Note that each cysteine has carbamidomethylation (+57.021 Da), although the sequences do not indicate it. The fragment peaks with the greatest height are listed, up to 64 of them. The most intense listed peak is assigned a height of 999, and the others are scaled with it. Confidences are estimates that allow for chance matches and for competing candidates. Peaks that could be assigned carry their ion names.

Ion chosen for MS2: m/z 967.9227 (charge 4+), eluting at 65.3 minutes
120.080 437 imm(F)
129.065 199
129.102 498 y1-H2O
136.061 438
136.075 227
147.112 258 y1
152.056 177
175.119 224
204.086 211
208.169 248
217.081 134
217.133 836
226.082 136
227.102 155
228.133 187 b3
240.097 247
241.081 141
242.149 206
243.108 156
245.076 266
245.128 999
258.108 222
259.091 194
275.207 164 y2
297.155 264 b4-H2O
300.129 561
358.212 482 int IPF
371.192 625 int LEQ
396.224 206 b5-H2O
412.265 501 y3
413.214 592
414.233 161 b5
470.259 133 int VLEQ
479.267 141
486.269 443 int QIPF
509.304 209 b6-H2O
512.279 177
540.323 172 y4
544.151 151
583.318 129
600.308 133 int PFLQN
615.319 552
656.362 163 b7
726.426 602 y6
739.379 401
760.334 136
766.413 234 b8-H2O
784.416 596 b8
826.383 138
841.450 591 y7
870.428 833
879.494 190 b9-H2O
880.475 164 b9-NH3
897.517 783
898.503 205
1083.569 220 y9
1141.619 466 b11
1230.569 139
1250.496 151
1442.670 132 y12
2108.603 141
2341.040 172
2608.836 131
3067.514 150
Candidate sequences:
#1 LGGSVLEQIPFLQNCEDEDS[Phospho]DEDDELDSVQHKK (0.90)
Mods: phosphorylation on S20
Chemical formula: C158H247N42O67PS
Backbone bonds with an ion: 13 of 32
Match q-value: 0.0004
Protein match: Striatin-4 (Strn4, P58404)
Residues: 257-289
Protein's organism: Mus musculus
Neutral mass: 3867.662 Da
Stretches of unproven order: L1-G3, S4-V5, L6-E7, I9-F11, L12-D21, E22-D24, E25-L26, S28-V29

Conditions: Sample from Mus musculus. Digestion: trypsin. Source instrument: Q Exactive.